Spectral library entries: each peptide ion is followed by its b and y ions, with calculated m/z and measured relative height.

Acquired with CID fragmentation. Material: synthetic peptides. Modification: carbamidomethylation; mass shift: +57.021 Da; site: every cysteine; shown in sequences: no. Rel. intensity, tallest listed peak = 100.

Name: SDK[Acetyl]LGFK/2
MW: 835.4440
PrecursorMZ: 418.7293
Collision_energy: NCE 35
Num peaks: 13
147.113 10 y1
203.066 26 b2
294.181 20 y2
317.700 14 y5^2
351.203 85 y3
373.172 56 b3
375.213 8 y6^2
464.287 60 y4
486.256 23 b4
543.277 10 b5
634.392 100 y5
690.346 12 b6
749.419 11 y6

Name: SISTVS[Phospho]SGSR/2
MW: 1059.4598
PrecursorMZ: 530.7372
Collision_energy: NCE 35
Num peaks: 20
175.119 8 y1
201.123 24 b2
262.151 4 y2
288.155 7 b3
319.172 6 y3
336.639 2 y6^2
387.163 2 y7^2
389.203 5 b4
406.204 4 y4
430.679 35 y8^2
487.221 21 y9^2
488.271 22 b5
573.203 57 y5
655.270 2 b6
672.271 21 y6
742.302 2 b7
773.319 17 y7
799.323 3 b8
860.351 100 y8
886.355 7 b9

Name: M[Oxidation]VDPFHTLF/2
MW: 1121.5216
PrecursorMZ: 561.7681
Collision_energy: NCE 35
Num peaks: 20
166.086 9 y1
247.111 17 b2
279.170 5 y2
362.138 23 b3
372.163 1 b6^2
380.218 2 y3
381.203 2 y6^2
422.687 16 b7^2
438.716 2 y7^2
479.229 100 b8^2
488.250 4 y8^2
517.277 35 y4
606.259 2 b5
664.345 1 y5
743.318 6 b6
761.398 36 y6
844.366 11 b7
876.425 34 y7
957.450 34 b8
975.493 2 y8

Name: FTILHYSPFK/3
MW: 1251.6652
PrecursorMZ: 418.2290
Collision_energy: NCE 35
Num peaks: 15
249.123 15 b2
306.679 3 b5^2
321.168 1 y5^2
389.698 22 y6^2
391.234 4 y3
446.240 22 y7^2
475.292 1 b4
478.266 4 y4
480.253 2 b8^2
502.782 90 y8^2
553.306 100 y9^2
612.350 1 b5
641.329 10 y5
778.388 4 y6
891.472 1 y7

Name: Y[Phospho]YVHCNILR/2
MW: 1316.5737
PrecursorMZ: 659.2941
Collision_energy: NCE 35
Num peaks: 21
258.169 4 y4^2
288.203 11 y2
338.184 1 y5^2
401.287 6 y3
402.133 2 b5^2
407.100 70 b2
456.248 36 y7^2
459.154 3 b6^2
506.169 6 b3
515.330 21 y4
537.779 31 y8^2
572.238 12 b8^2
643.228 63 b4
675.361 78 y5
803.258 8 b5
812.420 100 y6
911.488 19 y7
917.301 7 b6
1030.385 19 b7
1074.551 3 y8
1143.469 22 b8

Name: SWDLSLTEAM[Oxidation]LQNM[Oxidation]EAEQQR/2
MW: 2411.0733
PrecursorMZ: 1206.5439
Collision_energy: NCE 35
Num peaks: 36
389.146 4 b3
431.236 23 y3
502.230 1 b4
560.279 32 y4
589.262 3 b5
631.316 26 y5
702.346 5 b6
740.830 2 y12^2
760.358 28 y6
803.393 5 b7
805.351 1 y13^2
907.394 28 y7
912.417 9 y15^2
932.436 10 b8
955.933 13 y16^2
1003.473 16 b9
1012.475 14 y17^2
1021.437 100 y8
1069.988 7 y18^2
1149.495 66 y9
1150.509 34 b10
1163.028 31 y19^2
1262.579 66 y10
1263.593 31 b11
1391.651 33 b12
1409.615 48 y11
1480.652 78 y12
1505.694 11 b13
1609.694 42 y13
1652.729 12 b14
1710.742 41 y14
1781.772 18 b15
1823.826 12 y15
1852.809 10 b16
1910.858 10 y16
1981.852 19 b17